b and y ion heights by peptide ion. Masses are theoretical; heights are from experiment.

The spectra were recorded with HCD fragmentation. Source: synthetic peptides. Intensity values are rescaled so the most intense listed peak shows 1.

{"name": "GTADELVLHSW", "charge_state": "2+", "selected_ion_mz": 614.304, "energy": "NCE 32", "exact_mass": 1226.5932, "mass": [159.076,205.097,292.129,345.140,429.188,542.272,587.267,641.341,754.425,883.467,998.494,1069.531], "relInt": [0.460,0.170,0.260,0.130,1.000,0.620,0.100,0.630,0.560,0.320,0.500,0.280], "assignment": ["b2","y1","y2","b4","y3","y4","b6","y5","y6","y7","y8","y9"]}

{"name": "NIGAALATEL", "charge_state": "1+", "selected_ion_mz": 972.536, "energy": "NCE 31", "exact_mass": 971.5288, "mass": [228.134,285.156,356.193,362.192,427.230,540.314,611.351,712.399], "relInt": [0.620,0.390,0.620,0.110,1.000,0.510,0.290,0.090], "assignment": ["b2","b3","b4","y3","b5","b6","b7","b8"]}

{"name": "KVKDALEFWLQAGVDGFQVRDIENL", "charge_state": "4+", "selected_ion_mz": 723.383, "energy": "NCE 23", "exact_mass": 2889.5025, "mass": [132.102,246.145,615.848,679.877,715.396,743.906,793.440,801.753,839.448,850.954,879.465,882.462,920.477,921.476,952.999], "relInt": [0.500,0.500,0.333,0.500,0.833,0.333,0.333,0.333,0.333,0.333,0.500,1.000,0.667,1.000,0.333], "assignment": ["y1","y2","b10²⁺","b11²⁺","b12²⁺","b13²⁺","b14²⁺","b21³⁺","b22³⁺","b15²⁺","b16²⁺","b23³⁺","b24³⁺","y24³⁺","b17²⁺"]}

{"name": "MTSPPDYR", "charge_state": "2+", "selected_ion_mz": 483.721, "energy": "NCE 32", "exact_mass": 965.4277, "mass": [175.119,233.095,275.635,320.127,324.161,338.182,367.677,453.209,550.262,647.315,734.347,835.394], "relInt": [0.100,0.230,0.080,0.010,0.840,1.000,0.040,0.080,0.640,0.660,0.890,0.390], "assignment": ["y1","b2","y4²⁺","b3","y5²⁺","y2","y6²⁺","y3","y4","y5","y6","y7"]}

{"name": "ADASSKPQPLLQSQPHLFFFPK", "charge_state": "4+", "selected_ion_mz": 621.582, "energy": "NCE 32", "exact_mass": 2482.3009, "mass": [147.113,187.071,244.166,258.108,345.140,391.234,393.193,432.173,441.719,468.261,516.787,538.302,560.267,566.984,600.320,624.332,642.021,684.719,685.371,688.362,713.730,742.741,744.904,766.420,785.379,798.455,801.446,804.762,849.972,935.514,962.528,995.516,1026.575,1032.567,1160.625,1247.657,1375.716,1488.800,1698.937], "relInt": [0.160,1.000,0.820,0.180,0.040,0.200,0.020,0.010,0.040,0.070,0.350,0.090,0.020,0.100,0.030,0.120,0.100,0.100,0.220,0.090,0.060,0.250,0.320,0.410,0.170,0.130,0.080,0.130,0.610,0.080,0.310,0.050,0.020,0.610,0.040,0.220,0.070,0.040,0.060], "assignment": ["y1","b2","y2","b3","b4","y3","b8²⁺","b5","b9²⁺","y7²⁺","y8²⁺","y4","b6","y14³⁺","b17³⁺","y10²⁺","y16³⁺","y17³⁺","y5","y11²⁺","y18³⁺","y19³⁺","y12²⁺","y20³⁺","b8","y6","y13²⁺","y21³⁺","y14²⁺","y7","y16²⁺","b10","y17²⁺","y8","y9","y10","y11","y12","y14"]}